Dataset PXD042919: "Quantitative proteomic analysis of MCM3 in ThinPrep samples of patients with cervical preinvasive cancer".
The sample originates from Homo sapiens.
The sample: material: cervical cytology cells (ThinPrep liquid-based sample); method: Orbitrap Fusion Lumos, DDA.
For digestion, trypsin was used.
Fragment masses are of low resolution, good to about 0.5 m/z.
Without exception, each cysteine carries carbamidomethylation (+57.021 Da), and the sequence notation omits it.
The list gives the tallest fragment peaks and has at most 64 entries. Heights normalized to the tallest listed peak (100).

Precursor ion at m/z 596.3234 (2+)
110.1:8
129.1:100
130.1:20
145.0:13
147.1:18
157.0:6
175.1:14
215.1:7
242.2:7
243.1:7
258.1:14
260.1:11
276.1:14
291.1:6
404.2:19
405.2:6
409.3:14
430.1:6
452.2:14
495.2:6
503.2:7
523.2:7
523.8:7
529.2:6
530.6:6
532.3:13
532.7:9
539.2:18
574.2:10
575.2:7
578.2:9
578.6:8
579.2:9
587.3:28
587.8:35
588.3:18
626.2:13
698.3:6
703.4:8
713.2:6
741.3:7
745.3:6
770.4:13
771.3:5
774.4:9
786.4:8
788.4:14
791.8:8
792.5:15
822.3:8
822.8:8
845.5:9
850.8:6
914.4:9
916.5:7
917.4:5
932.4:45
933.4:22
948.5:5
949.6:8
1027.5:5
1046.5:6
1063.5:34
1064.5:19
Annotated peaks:
- y1 +K, 147.1
- y2 +E, 276.1
- y3 +K, 404.2
- y4 +V, 503.2
- y5 +A, 574.2
- y6 +E, 703.4
- y7 +A, 774.4
- y8 +A, 845.5
- y9 +S, 932.4
- y10 +M, 1063.5
- y10^2, 532.3
- b2 +KM, 260.1
- b8, 788.4
- b9 +K, 916.5
- y1-H2O, 129.1
- y2-H2O, 258.1
- y9-H2O, 914.4
- y10-NH3, 1046.5
- b2-H2O, 242.2
- b8-H2O, 770.4
- b10-H2O, 1027.5
- precursor-H2O^2, 587.8
- y3 M+1, 405.2
- b9 M+1, 917.4
- y9 M+1, 933.4
- y10 M+1, 1064.5
Match: KMSAAEAVKEK
Reliability: 99%
Theoretical neutral mass: 1190.6329 Da; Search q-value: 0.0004; Precursor neutral mass: 1190.632 Da; Order not fixed by the main ion series: none